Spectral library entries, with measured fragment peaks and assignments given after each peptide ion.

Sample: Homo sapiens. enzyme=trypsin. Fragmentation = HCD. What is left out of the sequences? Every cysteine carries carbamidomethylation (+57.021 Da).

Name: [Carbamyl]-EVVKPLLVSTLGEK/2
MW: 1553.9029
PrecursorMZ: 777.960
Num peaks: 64
120.080 2
129.102 60 y1-H2O
130.086 5 y1-NH3
145.061 9 a1
147.113 6 y1
171.149 3 internal-VV-CO
173.056 53 b1
175.119 2
183.149 7 internal-PL-CO
199.144 2 internal-VV
201.123 4
207.113 2
211.108 2
211.144 8 internal-PL
228.171 24 internal-VK
229.118 6
244.129 10 a2
258.144 4 y2-H2O
272.124 100 b2
276.156 2 y2
300.156 2 internal-LGE
324.228 14 internal-PLL
333.177 14 y3
343.197 3 a3
371.192 10 b3
383.229 2
395.301 3
423.297 9 internal-PLLV
446.261 7 y4
452.322 3 internal-KPLL
494.296 3
510.328 5 internal-PLLVS
528.819 3 y10++
547.308 8 y5
551.391 4
575.357 3
584.351 2 y11-NH3++
592.865 8 y11++
593.365 11 y11++ 13C
596.341 3 b5
611.376 3 internal-PLLVST
616.330 2 y6-H2O
634.340 22 y6
688.439 2
706.451 5
724.458 2
733.408 12 y7
739.470 2
756.456 3
769.448 3 precursor-NH3++
781.484 2
822.509 2 b7
846.493 11 y8
852.551 3
909.576 2
910.517 2
959.578 6 y9
1020.606 2
1038.616 6 y10-H2O
1056.629 84 y10
1166.706 2 y11-H2O
1167.707 2 y11-NH3
1184.725 20 y11
1283.792 5 y12
Reliability: 99%